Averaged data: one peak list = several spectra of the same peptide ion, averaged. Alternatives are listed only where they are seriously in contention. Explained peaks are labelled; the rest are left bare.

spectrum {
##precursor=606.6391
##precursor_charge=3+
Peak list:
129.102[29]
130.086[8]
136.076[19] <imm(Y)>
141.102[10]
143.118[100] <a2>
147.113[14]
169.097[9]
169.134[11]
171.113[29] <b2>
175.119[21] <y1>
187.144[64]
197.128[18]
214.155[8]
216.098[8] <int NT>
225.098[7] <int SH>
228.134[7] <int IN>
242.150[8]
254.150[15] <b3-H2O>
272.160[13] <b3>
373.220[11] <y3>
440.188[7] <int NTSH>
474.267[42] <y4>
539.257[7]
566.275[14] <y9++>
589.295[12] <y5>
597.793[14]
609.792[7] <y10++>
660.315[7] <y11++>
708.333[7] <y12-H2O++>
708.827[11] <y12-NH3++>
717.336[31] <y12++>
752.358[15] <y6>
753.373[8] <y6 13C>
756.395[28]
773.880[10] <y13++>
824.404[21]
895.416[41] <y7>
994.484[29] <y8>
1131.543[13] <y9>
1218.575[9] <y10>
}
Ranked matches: {"GITINTSHVE(me)YDTPTR": 0.99}
Chemical formula: C78H124N22O28; Calculated mass: 1816.8955 Da; Bonds covered: 13 of 15

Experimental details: The sample material stems from Escherichia coli. Peptide fragmentation: HCD.